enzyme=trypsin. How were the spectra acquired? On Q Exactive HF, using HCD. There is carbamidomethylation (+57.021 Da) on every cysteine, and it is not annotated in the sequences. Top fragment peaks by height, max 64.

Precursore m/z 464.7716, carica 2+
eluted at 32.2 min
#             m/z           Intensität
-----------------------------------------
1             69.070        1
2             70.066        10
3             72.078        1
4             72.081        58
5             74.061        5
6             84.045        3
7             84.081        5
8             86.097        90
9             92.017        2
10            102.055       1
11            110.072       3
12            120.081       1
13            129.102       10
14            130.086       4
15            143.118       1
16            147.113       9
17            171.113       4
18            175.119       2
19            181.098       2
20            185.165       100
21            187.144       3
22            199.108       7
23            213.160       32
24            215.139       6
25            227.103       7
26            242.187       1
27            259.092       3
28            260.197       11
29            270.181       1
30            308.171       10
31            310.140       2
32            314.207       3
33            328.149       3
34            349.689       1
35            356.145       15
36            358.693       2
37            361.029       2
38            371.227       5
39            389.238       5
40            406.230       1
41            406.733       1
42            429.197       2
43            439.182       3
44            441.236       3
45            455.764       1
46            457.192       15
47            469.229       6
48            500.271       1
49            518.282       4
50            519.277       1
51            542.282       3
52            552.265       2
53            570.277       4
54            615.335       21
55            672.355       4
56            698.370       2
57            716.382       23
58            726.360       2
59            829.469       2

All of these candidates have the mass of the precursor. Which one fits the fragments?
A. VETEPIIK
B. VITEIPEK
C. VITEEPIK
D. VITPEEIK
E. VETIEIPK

Candidate D. b and y ions matched: 3 for A, 8 for B, 9 for C, 11 for D and 2 for E.

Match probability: 99%
Peak assignments:
ion	m/z
y1+	147.113
y2+	260.197
y3+	389.238
y4+	518.282
y5+	615.335
y5++	308.171
y6+	716.382
y6++	358.693
y7+	829.469
b2+	213.160
b3+	314.207
y1-H2O+	129.102
y1-NH3+	130.086
y2-H2O+	242.187
y3-H2O+	371.227
y4-H2O+	500.271
y6-H2O+	698.370
y6-H2O++	349.689
y7-H2O++	406.230
a2+	185.165
precursor-H2O++	455.764
internal TP-CO	171.113
internal TP-H2O	181.098
internal IT-CO	187.144
internal TP	199.108
internal IT	215.139
internal PE	227.103
internal EE	259.092
internal TPE-H2O	310.140
internal TPE	328.149
internal PEE	356.145
internal ITPE	441.236
internal TPEE	457.192
internal PEEI	469.229
immonium P	70.066
immonium V	72.081
immonium T	74.061
immonium E-H2O	84.045
immonium K-NH3	84.081
immonium L/I	86.097
immonium E	102.055